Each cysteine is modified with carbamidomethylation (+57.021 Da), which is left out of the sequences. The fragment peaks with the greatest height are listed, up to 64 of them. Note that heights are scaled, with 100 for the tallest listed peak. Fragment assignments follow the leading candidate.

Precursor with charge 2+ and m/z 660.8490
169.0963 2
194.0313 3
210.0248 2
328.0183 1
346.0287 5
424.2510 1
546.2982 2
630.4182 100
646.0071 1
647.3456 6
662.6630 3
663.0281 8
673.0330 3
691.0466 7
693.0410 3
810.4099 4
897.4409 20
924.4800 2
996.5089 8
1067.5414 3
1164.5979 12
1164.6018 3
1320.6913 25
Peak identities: 424.2510 = b5; 546.2982 = y5; 647.3456 = y6; 810.4099 = y7; 897.4409 = y8; 996.5089 = y9; 1067.5414 = y10; 1164.6018 = y11; 1320.6913 = p
Peptide call: GVPAVSYTGSQVR
Certainty: 99%
Chemical formula: C57H93N17O19 | Calculated mass: 1319.6834 Da | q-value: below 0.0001 | Source protein: Aspartate kinase (PFLU_4747, C3JXY0) | Position in protein: 91-103 | Organism: Pseudomonas fluorescens | Precursor neutral mass: 1319.683 Da | Order not shown by the fragments: G1-V2, G9-R13

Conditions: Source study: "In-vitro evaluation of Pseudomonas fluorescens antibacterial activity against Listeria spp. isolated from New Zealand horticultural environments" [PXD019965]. organism=Pseudomonas fluorescens. Sample conditions: material: cells; medium: BHI broth; time: 24 h growth; extract: whole-cell lysate, tryptic digest. The protein sample was treated with trypsin for digestion. The data come from TripleTOF 6600.